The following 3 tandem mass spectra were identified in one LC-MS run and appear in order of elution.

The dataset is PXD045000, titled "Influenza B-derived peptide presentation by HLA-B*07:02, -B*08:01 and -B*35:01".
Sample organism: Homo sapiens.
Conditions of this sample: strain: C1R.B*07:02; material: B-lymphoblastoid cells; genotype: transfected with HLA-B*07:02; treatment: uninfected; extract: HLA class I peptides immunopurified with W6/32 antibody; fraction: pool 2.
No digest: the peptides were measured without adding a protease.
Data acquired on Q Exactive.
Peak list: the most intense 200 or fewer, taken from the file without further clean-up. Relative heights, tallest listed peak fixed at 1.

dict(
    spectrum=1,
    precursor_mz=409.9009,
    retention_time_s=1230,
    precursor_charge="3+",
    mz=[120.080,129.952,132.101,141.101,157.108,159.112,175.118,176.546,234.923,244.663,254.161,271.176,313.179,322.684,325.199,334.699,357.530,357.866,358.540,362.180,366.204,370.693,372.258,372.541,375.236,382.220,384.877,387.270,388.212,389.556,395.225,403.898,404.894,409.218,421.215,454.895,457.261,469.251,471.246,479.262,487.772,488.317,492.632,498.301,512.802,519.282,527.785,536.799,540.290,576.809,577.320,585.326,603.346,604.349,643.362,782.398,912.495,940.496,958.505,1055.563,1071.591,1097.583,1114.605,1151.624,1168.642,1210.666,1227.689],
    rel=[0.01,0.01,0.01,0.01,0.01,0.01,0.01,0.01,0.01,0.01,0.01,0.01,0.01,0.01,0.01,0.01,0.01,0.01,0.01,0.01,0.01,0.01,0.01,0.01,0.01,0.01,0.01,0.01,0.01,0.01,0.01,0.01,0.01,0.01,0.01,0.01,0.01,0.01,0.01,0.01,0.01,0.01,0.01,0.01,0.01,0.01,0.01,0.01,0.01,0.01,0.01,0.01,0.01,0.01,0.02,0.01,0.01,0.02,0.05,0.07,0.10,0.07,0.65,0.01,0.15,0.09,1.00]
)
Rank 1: RPAGSRDTVRL (high)
Modified residues: none
Molecular formula: C50H90N20O16
Matched intensity: 51%
Cleavages seen: 10 of 10
Source protein: Zinc finger and BTB domain-containing protein 42 (ZBTB42, B2RXF5)
Position in protein: 56-66
Taxon: Homo sapiens
Fragment ions: 1227.689 precursor | 1071.591 y10 | 940.496 b9 | 403.898 precursor-18^3 | 912.495 a9 | 603.346 y5 | 370.693 b7^2 | 421.215 b8^2 | 488.317 y4 | 487.772 y9^2 | 357.866 y10^3 | 382.220 b4 | 132.101 y1 | 540.290 b10-17^2 | 479.262 y9-17^2 | 254.161 b2 | 527.785 y10-17^2 | 469.251 b5 | 271.176 y2-17 | 325.199 b3 | 313.179 b6^2 | 387.270 y3 | 362.180 b7-17^2 | 585.326 y5-18 | 244.663 y4^2 | 604.349 y5 M+1

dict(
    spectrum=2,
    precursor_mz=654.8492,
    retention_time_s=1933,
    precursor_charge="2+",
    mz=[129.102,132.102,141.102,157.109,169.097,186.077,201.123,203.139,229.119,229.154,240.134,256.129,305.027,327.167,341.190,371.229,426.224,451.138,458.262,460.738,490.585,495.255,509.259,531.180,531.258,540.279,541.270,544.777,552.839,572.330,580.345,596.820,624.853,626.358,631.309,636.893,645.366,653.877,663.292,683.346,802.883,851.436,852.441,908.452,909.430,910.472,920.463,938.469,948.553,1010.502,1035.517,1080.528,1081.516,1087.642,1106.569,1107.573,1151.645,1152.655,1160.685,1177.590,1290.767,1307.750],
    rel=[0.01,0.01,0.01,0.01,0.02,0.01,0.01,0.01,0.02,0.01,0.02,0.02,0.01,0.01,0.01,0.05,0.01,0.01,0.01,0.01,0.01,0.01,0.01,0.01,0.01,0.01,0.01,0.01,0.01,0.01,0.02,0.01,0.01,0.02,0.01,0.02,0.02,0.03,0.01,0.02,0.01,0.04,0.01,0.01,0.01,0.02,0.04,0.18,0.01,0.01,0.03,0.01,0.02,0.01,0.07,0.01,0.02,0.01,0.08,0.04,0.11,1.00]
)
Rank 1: SPRGPTSPASPAAL (high)
Modified residues: none
Molecular formula: C56H93N17O19
Matched intensity: 28%
Cleavages seen: 7 of 13
Source protein: Rho GTPase-activating protein 33 (ARHGAP33, O14559)
Position in protein: 780-793
Taxon: Homo sapiens
Fragment ions: 938.469 b10 | 1106.569 b12 | 371.229 y4 | 920.463 b10-18 | 851.436 b9 | 1177.590 b13 | 1035.517 b11 | 626.358 y7 | 240.134 internal-PAA | 910.472 a10 | 683.346 b7 | 256.129 internal-GPT | 509.259 b11-18^2 | 458.262 y5 | 460.738 b10-18^2 | 1107.573 b12 M+1 | 426.224 b9^2 | 203.139 y2 | 341.190 b3 | 544.777 b12-18^2 | 327.167 internal-ASPA | 495.255 internal-PASPAA | 852.441 b9 M+1 | 132.102 y1

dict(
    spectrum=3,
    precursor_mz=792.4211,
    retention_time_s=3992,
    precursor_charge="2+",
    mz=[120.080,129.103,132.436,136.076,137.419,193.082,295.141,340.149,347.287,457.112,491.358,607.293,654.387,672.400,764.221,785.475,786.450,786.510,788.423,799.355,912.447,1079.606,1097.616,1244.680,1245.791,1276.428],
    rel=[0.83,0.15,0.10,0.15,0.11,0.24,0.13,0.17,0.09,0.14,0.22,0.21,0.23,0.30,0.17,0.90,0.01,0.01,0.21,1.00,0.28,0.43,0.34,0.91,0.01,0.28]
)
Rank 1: KETVTILPGASFFSS (high)
Modified residues: none
Molecular formula: C73H114N16O23
Matched intensity: 74%
Cleavages seen: 5 of 14
Source protein: Succinyl-CoA:3-ketoacid coenzyme A transferase 1, mitochondrial (OXCT1, P55809)
Position in protein: 368-382
Taxon: Homo sapiens
Fragment ions: 799.355 y8 | 1244.680 b12 | 785.475 b7 | 120.080 imm. F | 1079.606 b11-18 | 1097.616 b11 | 672.400 b6 | 912.447 y9 | 193.082 y2 | 654.387 b6-18 | 340.149 y3